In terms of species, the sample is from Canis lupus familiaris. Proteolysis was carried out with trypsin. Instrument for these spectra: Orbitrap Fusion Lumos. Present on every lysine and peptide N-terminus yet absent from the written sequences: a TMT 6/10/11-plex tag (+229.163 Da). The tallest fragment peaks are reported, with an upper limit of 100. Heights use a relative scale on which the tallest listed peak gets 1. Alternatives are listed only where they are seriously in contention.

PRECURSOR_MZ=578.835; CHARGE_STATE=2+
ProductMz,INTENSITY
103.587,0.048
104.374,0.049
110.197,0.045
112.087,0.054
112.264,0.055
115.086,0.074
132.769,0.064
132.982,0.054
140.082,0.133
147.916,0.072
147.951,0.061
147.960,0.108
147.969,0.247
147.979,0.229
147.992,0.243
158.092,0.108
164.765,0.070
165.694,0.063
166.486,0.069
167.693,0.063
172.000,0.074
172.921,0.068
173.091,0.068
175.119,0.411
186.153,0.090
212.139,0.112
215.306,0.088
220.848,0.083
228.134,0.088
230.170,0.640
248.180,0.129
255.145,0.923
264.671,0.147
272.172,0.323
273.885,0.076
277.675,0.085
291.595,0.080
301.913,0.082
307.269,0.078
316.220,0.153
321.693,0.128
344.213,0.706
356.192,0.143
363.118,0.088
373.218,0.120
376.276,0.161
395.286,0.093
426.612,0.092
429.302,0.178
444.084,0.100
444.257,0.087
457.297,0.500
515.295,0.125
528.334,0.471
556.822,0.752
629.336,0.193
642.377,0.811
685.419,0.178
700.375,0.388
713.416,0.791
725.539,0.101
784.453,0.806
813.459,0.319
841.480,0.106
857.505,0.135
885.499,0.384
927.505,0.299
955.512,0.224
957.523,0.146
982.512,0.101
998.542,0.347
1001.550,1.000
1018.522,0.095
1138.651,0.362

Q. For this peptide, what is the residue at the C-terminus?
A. Residue: arginine (R).

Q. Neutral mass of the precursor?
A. 1155.655 Da, where the mass equals 2 times (m/z − 1.00728).

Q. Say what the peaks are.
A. 175.12 is y1 +R; 272.17 is y2 +P; 373.22 is y3 +T; 444.26 is y4 +A; 515.30 is y5 +A; 629.34 is y6 +N; 700.38 is y7 +A; 813.46 is y8 +L; 344.21 is b1 +N; 457.30 is b2 +L; 528.33 is b3 +A; 642.38 is b4 +N; 713.42 is b5 +A; 784.45 is b6 +A; 885.50 is b7 +T; 158.09 is y1-NH3; 255.15 is y2-NH3; 356.19 is y3-NH3; 316.22 is a1; 429.30 is a2; 685.42 is a5; 857.51 is a7; 173.09 is AT internal; 112.09 is immonium R-NH3; 230.17 is cleaved tag

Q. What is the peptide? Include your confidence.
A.
  NLANAATPR	99%

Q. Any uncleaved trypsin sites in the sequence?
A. No.

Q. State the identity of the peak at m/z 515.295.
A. The m/z 515.295 peak is y5, meaning the last 5 residues (AATPR), charge 1+.

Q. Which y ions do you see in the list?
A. y1, y2, y3, y4, y5, y6, y7 and y8.

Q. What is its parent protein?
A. CTTNBP2 N-terminal like (LOC119877186, A0A8C0SJK6), residues 544 to 552 (shared; other genes: 1).